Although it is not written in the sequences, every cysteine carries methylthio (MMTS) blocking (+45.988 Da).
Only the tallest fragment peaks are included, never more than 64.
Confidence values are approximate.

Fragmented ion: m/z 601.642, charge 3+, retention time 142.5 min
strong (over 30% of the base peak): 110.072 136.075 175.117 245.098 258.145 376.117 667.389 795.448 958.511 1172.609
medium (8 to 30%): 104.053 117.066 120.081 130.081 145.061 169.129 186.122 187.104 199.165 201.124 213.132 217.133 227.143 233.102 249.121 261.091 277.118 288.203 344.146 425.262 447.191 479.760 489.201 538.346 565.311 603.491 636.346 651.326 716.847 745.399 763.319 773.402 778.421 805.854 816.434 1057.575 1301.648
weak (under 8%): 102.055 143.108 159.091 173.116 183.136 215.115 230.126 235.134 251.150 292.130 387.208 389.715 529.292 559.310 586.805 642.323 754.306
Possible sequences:
* SGLLMEDVYQELHLR (0.99)
Molecular formula: C79H127N21O25S; Share of listed intensity explained: 65%; Bonds covered: 13 of 14; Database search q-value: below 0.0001; Organism: Gallus gallus; Observed mass: 1801.904 Da; Residues whose order the peaks leave open: S1-G2
Matched peaks: 958.511 y7; 258.145 b3; 795.448 y6; 136.075 Y immonium; 110.072 H immonium; 376.117 internal-MED; 667.389 y5; 175.117 y1; 1172.609 y9; 538.346 y4; 1301.648 y10; 288.203 y2; 425.262 y3; 1057.575 y8; 104.053 M immonium; 716.847 y11++; 261.091 internal-ME; 651.326 y10++; 479.760 y7++; 344.146 internal-EDV; 145.061 b2; 778.421 y6-NH3; 213.132 y3++; 489.201 internal-LMED; 117.066 a2; 102.055 E immonium; 529.292 y8++; 389.715 y6-NH3++; 642.323 y10-H2O++; 586.805 y9++; 292.130 internal-YQ; 251.150 internal-LH

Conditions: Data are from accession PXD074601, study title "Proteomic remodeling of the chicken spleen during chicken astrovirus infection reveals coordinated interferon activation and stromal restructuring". The sample under study is from Gallus gallus. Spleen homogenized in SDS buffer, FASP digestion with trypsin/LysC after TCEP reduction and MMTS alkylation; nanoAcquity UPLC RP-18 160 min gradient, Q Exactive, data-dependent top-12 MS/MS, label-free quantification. Recorded for this sample: strain: specific-pathogen-free White Leghorn; material: spleen; time: 4 days post-infection. Enzymatic digestion was performed using trypsin. Acquisition instrument: Q Exactive.